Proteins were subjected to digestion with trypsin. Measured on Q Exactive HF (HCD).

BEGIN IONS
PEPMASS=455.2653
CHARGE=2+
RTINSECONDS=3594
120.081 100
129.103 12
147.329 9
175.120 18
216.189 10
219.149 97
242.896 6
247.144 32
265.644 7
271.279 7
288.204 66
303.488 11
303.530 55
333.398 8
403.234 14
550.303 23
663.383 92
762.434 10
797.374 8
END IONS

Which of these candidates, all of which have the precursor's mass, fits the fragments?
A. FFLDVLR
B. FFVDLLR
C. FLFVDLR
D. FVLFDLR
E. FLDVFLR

Option D. Compare the matched b and y ions: 2 for A, 2 for B, 3 for C, 6 for D and 2 for E.

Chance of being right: 98%
Fragment assignments:
120.081: F immonium
175.120: y1
219.149: a2
247.144: b2
288.204: y2
403.234: y3
550.303: y4
663.383: y5